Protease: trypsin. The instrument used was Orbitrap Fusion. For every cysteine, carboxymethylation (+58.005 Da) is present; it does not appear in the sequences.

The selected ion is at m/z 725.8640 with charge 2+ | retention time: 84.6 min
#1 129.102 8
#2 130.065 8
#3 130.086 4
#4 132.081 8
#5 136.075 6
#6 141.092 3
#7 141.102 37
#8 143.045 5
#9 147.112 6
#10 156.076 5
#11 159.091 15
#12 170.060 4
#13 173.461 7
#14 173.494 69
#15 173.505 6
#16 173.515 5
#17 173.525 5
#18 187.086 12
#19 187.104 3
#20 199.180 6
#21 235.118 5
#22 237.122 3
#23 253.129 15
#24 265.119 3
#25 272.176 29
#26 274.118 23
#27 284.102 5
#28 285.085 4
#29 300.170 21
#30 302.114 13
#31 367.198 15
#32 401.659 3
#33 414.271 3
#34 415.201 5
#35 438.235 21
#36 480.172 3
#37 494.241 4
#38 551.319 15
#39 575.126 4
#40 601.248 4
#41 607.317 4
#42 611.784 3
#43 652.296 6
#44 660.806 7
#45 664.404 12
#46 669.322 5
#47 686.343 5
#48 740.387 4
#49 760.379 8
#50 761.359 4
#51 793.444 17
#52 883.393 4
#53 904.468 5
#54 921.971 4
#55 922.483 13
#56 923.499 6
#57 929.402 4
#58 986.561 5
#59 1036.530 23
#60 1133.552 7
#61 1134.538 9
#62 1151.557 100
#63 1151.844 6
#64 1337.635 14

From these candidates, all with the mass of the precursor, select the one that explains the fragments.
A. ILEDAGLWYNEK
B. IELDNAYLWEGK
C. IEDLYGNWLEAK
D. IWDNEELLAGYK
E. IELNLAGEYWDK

Candidate D.

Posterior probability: 0.99
Assignments:
* 1151.557 = y10
* 272.176 = a2
* 274.118 = WD-28 internal
* 1036.530 = y9
* 438.235 = y4
* 300.170 = b2
* 793.444 = y7
* 159.091 = imm W
* 551.319 = y5
* 367.198 = y3
* 1337.635 = y11
* 922.483 = y8
* 302.114 = WD internal
* 664.404 = y6
* 1134.538 = y10-17
* 129.102 = y1-18
* 1133.552 = y10-18
* 660.806 = y11-17^2
* 136.075 = imm Y
* 147.112 = y1
* 669.322 = y11^2
* 415.201 = b3
* 904.468 = y8-18
* 130.086 = y1-17